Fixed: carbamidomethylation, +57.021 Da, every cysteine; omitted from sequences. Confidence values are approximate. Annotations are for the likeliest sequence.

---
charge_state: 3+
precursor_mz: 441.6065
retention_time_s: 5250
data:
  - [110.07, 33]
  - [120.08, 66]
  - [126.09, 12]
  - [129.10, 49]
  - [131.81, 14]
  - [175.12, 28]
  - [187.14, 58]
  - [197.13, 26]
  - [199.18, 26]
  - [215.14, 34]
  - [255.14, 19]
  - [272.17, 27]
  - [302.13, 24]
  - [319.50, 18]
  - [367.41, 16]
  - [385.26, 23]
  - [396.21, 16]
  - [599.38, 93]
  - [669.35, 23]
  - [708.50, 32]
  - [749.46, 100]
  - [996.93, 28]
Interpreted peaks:
175.12 y1
272.17 y2
385.26 y3
599.38 y5
215.14 b2
255.14 y2-NH3
749.46 y7-H2O
197.13 b2-H2O
187.14 a2
Peptide call: LTLIDPATLLPR, highly likely
Mods: none
Calculated mass: 1321.7969 Da
Error: +0.6 ppm
Backbone bonds with an ion: 5 of 11
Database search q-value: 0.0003
Neutral mass: 1321.798 Da

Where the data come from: In terms of species, the sample is from Apis mellifera. Enzymatic digestion was performed using trypsin. Acquisition instrument: Q Exactive.